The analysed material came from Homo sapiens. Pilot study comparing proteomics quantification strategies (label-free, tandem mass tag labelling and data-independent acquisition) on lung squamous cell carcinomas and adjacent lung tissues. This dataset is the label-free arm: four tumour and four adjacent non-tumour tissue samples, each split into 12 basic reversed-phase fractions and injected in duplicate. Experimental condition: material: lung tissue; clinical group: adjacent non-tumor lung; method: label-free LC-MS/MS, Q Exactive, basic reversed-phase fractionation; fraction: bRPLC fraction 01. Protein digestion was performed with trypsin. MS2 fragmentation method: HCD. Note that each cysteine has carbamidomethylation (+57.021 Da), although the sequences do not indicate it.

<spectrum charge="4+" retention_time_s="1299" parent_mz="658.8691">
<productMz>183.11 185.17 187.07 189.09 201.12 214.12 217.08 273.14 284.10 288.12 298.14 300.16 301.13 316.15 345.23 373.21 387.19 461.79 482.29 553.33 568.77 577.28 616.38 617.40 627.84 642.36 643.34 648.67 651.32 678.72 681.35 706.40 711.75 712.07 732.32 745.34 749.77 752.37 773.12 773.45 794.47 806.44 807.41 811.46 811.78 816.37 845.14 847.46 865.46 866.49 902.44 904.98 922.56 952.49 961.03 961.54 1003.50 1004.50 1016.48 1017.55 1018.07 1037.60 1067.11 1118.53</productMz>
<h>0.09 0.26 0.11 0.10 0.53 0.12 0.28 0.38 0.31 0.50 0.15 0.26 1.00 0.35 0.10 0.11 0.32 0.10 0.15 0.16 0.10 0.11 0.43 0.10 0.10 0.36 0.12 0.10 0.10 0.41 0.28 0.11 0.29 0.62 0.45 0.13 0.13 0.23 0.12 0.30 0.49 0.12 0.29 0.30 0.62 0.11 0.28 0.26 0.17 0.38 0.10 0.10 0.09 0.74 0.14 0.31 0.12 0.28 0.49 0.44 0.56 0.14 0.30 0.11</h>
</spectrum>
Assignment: VTDAIVLLDREQGGKDKLQAHGIR (99%)
PTMs: none; Formula: C113H194N36O36; Theoretical neutral mass: 2631.4456 Da; Error: +0.6 ppm; Share of listed intensity explained: 30%; Species: Homo sapiens; Observed mass: 2631.447 Da
What each peak is: {"183.11": "b2-H2O+", "201.12": "b2+", "298.14": "b3-H2O+", "316.15": "b3+", "345.23": "y3+", "387.19": "b4+", "461.79": "y8++", "482.29": "y4+", "553.33": "y5+", "678.72": "y18+++", "711.75": "y19+++", "773.12": "y21+++", "773.45": "y21+++ M+1", "794.47": "y7+", "811.46": "y22+++", "845.14": "y23+++", "847.46": "b16-NH3++", "922.56": "y8+", "961.03": "y17++", "1037.60": "y9+", "1067.11": "y19++"}